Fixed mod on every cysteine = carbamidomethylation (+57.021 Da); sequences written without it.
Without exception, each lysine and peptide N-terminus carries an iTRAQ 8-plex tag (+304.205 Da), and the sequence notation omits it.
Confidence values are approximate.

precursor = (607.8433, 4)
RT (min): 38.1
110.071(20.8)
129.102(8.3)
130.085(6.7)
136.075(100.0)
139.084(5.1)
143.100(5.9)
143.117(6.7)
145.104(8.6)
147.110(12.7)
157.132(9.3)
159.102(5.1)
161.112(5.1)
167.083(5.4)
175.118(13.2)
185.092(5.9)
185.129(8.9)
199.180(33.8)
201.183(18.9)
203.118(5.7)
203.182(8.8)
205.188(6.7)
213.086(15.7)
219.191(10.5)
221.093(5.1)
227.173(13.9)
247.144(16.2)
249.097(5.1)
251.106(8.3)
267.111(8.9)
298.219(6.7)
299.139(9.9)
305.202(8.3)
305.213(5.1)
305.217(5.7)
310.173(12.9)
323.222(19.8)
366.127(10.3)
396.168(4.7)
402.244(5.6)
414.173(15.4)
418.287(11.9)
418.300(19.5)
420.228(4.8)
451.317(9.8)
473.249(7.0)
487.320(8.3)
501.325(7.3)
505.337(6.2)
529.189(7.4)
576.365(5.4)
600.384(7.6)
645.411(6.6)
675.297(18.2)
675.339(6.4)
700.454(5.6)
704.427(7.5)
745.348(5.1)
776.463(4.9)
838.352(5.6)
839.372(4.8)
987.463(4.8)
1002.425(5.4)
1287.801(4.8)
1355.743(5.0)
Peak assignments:
| m/z | ion |
|---|---|
| 175.118 | y1 |
| 1355.743 | y8 |
| 418.300 | b1 |
| 505.337 | b2 |
| 576.365 | b3 |
| 704.427 | b4 |
| 487.320 | b2-H2O |
| 136.075 | imm Y |
| 305.213 | tag ion |
Likeliest peptide: LSAQAQVAEDILDKYR (confidence 90%)
Modifications: only the fixed ones; Calculated mass: 2427.3583 Da; Precursor error: -5.8 ppm; Explained intensity: 25%; Bonds covered: 6 of 15; Protein match: GTPase activating protein and VPS9 domains 1 (GAPVD1, A0ABI7ZY76); Location: 1001-1016; Organism: Felis catus; Residues whose order the peaks leave open: A5-A8, E9-Y15

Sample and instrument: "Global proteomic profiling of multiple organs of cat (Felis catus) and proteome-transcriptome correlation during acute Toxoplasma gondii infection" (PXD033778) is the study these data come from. The sample was prepared from Felis catus. The peptides result from digestion with trypsin. MS used: TripleTOF 5600.